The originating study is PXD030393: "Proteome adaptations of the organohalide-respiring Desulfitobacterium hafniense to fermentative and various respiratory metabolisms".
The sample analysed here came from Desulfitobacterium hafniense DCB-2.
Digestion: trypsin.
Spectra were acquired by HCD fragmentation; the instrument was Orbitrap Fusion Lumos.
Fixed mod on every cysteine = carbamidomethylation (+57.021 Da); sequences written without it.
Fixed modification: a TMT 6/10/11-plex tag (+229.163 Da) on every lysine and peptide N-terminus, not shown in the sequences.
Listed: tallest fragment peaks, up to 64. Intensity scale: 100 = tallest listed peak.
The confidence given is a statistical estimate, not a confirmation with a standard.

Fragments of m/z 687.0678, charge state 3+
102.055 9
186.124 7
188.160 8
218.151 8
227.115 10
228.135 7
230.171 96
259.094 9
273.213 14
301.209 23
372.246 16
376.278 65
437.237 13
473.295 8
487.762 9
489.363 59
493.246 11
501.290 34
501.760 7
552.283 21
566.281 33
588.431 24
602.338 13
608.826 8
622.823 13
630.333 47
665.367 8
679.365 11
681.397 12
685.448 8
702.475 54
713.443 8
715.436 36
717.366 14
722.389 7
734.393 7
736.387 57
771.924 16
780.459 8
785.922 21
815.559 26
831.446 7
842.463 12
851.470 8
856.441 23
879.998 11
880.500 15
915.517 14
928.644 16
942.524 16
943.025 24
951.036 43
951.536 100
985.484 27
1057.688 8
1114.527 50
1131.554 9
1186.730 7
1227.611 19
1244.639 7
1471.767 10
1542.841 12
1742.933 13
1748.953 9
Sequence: AAEESREELINVLK
Confidence in the match: firm
Calculated monoisotopic mass: 2058.1727 Da | Error: +4.3 ppm | Share of listed intensity explained: 72% | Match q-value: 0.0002 | Species: Desulfitobacterium hafniense | Order taken from the database: none
Ions assigned: 376.278 is y1 +K, 489.363 is y2 +L, 588.431 is y3 +V, 702.475 is y4 +N, 815.559 is y5 +I, 928.644 is y6 +L, 1057.688 is y7 +E, 1186.730 is y8 +E, 715.436 is y10^2+ +SR, 879.998 is y13^2+ +AEE, 301.209 is b1 +A, 372.246 is b2 +A, 501.290 is b3 +E, 630.333 is b4 +E, 717.366 is b5 +S, 437.237 is b6^2+ +R, 501.760 is b7^2+ +E, 1131.554 is b8 +E, 566.281 is b8^2+, 1244.639 is b9 +L, 622.823 is b9^2+, 679.365 is b10^2+ +I, 1471.767 is b11 +N, 736.387 is b11^2+, 785.922 is b12^2+ +V, 842.463 is b13^2+ +L, 685.448 is y4-NH3, 856.441 is b6-NH3, 985.484 is b7-NH3, 493.246 is b7-NH3^2+, 1114.527 is b8-NH3, 1227.611 is b9-NH3, 273.213 is a1, 473.295 is a3, 602.338 is a4, 681.397 is prec-NH3^3+, 228.135 is IN internal, 259.094 is EE internal, 102.055 is immonium E, 230.171 is tag ion, 880.500 is y13^2+ isotope